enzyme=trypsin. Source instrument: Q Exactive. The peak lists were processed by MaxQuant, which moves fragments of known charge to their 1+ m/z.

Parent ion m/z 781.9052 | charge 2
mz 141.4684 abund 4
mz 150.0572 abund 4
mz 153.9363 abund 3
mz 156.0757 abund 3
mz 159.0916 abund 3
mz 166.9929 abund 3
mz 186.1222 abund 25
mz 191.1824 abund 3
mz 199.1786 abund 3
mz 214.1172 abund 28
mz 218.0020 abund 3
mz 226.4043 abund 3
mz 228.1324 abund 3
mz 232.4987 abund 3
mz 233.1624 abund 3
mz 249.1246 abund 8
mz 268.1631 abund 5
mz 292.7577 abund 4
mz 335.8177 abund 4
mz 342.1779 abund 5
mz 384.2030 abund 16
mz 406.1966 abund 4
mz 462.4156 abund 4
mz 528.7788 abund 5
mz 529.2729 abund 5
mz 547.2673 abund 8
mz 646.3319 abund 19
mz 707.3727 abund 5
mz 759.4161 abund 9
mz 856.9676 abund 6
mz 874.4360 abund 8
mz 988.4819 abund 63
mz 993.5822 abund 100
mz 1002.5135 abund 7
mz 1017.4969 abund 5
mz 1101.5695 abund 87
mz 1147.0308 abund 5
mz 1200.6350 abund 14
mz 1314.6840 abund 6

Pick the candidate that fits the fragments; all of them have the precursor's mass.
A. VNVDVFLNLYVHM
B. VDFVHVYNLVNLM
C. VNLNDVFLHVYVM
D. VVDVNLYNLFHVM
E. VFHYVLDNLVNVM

E, which is VFHYVLDNLVNVM.

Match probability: 0.99
Peaks accounted for: {"y1": 150.06, "y2": 249.12, "b3": 384.20, "b4": 547.27, "b5": 646.33, "b6": 759.42, "b7": 874.44, "b8": 988.48, "b9": 1101.57, "b10": 1200.64, "b11": 1314.68, "b12²⁺": 707.37, "internal VN-CO": 186.12, "internal VN": 214.12, "internal NL": 228.13}